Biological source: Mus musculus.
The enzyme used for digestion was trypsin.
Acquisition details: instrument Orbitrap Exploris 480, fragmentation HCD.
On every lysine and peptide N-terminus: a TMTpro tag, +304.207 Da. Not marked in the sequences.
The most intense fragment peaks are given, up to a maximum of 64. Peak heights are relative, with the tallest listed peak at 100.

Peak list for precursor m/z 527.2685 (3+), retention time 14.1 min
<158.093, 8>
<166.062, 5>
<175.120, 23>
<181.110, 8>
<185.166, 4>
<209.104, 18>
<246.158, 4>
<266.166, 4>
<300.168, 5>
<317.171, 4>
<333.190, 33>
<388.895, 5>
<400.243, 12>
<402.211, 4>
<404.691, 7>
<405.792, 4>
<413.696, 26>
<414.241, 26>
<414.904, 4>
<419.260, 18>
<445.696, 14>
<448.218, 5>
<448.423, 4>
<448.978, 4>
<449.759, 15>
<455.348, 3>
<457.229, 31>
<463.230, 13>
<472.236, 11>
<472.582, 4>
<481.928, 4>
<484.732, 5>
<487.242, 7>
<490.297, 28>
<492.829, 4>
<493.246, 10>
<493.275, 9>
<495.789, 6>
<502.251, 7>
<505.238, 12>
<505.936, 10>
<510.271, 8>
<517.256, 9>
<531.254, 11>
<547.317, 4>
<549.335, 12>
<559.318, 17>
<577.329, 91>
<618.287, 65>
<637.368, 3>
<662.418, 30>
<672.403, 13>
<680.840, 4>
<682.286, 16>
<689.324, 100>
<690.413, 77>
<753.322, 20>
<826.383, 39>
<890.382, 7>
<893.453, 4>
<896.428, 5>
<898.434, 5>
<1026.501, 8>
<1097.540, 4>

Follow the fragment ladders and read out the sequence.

The precursor's neutral mass is 1578.784 Da, given m/z 527.2685 and charge 3+.

Take water plus a proton (19.018) as the start and read the y series from the C-terminus:
y1 175.120: +156.102 = R
y2 246.158: +71.038 = A
y3 333.190: +87.032 = S
y4 448.218: +115.028 = D
y6 682.286: +234.068 = tentatively C + M, or M(+15.99) + S, order unknown
y7 753.322: +71.036 = A
y8 890.382: +137.060 = H
Remainder from the last y ion to MH+: 689.41 = a gap that this step does not resolve

Take a proton (1.007) as the start and read the b series from the N-terminus:
b1 419.260: +418.253 = N with the terminal +304.21
b2 490.297: +71.037 = A
b3 577.329: +87.032 = S
b4 690.413: +113.084 = L/I

From these steps alone: NASLHA[gap 234.068]DSAR. I and L are not distinguished.

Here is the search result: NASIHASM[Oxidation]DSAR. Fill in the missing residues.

SM[Oxidation] weighs 234.067, for the gap of 234.068.
The whole peptide comes to 1578.774 Da, against 1578.784 measured.

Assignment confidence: firm
Fragment assignments: 158.093 (y1-NH3), 175.120 (y1), 181.110 (internal HA-CO), 209.104 (internal HA), 246.158 (y2), 333.190 (y3), 413.696 (y8-CH4SO^2+), 414.241 (b5^2+), 419.260 (b1), 445.696 (y8^2+), 448.218 (y4), 449.759 (b6^2+), 490.297 (b2), 493.275 (b7^2+), 505.936 (p-CH4SO^3+), 531.254 (y5-CH4SO), 549.335 (a3), 559.318 (b3-H2O), 577.329 (b3), 618.287 (y6-CH4SO), 662.418 (a4), 672.403 (b4-H2O), 682.286 (y6), 689.324 (y7-CH4SO), 690.413 (b4), 753.322 (y7), 826.383 (y8-CH4SO), 890.382 (y8), 1026.501 (y10-CH4SO), 1097.540 (y11-CH4SO)